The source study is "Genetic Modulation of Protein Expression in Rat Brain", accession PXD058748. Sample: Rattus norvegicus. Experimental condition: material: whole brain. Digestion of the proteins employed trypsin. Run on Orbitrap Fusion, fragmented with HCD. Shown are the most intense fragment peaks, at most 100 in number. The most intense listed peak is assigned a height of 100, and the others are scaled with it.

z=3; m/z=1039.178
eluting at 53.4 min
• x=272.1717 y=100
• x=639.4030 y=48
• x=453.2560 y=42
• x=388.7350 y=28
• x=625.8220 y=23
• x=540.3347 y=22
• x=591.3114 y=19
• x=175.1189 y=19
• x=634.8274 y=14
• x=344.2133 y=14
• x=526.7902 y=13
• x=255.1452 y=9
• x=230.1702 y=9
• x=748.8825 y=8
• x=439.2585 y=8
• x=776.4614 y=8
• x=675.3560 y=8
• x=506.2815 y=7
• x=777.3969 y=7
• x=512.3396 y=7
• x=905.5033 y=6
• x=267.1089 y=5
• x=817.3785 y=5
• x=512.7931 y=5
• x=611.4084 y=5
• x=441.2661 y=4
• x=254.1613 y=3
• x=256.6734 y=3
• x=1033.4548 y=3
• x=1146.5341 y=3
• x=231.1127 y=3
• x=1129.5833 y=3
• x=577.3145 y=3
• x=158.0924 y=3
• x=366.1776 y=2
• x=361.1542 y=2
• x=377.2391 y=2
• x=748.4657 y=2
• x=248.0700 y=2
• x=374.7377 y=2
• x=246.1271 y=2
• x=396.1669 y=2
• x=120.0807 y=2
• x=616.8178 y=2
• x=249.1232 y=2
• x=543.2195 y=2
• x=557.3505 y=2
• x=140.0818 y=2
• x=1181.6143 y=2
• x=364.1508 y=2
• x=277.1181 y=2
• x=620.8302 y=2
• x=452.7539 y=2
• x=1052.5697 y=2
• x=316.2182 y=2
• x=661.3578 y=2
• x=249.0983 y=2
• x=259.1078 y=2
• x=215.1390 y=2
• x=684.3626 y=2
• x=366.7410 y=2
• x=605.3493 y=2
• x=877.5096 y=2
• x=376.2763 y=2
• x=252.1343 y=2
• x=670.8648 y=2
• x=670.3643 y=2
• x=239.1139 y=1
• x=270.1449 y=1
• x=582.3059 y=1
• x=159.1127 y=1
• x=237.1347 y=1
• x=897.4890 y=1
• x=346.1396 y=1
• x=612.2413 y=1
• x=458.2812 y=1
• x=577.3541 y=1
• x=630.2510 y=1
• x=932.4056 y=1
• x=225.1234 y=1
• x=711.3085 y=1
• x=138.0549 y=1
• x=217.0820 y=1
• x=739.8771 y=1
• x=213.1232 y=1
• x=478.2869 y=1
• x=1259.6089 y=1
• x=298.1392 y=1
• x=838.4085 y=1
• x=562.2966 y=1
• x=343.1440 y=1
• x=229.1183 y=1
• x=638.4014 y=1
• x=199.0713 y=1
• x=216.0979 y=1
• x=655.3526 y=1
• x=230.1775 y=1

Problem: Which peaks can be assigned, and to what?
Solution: y(1) = 175.1189 | y(2) = 272.1717 | y(7) = 817.3785 | y(8) = 932.4056 | y(9) = 1033.4548 | y(10) = 1146.5341 | b(1) = 344.2133 | b(2) = 441.2661 | b(3) = 540.3347 | b(4) = 639.4030 | b(5) = 776.4614 | b(5)^2 = 388.7350 | b(6) = 905.5033 | b(6)^2 = 453.2560 | b(7) = 1052.5697 | b(7)^2 = 526.7902 | b(8) = 1181.6143 | b(8)^2 = 591.3114 | b(9)^2 = 634.8274 | b(10)^2 = 684.3626 | b(11)^2 = 748.8825 | y(1)-NH3 = 158.0924 | y(2)-H2O = 254.1613 | y(2)-NH3 = 255.1452 | b(8)-H2O^2 = 582.3059 | b(9)-H2O^2 = 625.8220 | b(10)-H2O^2 = 675.3560 | b(11)-H2O^2 = 739.8771 | a(1) = 316.2182 | a(3) = 512.3396 | a(4) = 611.4084 | a(5) = 748.4657 | a(6) = 877.5096 | ES-H2O internal = 199.0713 | IT internal = 215.1390 | SQ internal = 216.0979 | ES internal = 217.0820 | VE internal = 229.1183 | VH internal = 237.1347 | HE-CO internal = 239.1139 | SC[Carbamidomethyl] internal = 248.0700 | HE-H2O internal = 249.0983 | EF-CO internal = 249.1232 | EF-H2O internal = 259.1078 | HE internal = 267.1089 | EF internal = 277.1181 | LSC[Carbamidomethyl]-H2O internal = 343.1440 | FES-H2O internal = 346.1396 | LSC[Carbamidomethyl] internal = 361.1542 | FES internal = 364.1508 | VHE internal = 366.1776 | HEFE internal = 543.2195 | PVVHE internal = 562.2966 | immonium F = 120.0807 | intact tag = 230.1702

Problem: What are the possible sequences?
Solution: [TMT6plex]-NPVVHEFESVELSC[Carbamidomethyl]IITDSQTNDPR
Probability: 0.99

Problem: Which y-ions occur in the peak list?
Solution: y1, y2, y7, y8, y9 and y10.

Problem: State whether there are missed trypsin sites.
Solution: The peptide contains none.

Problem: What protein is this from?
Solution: Junctional adhesion molecule C (Jam3, Q68FQ2), residues 40 to 64.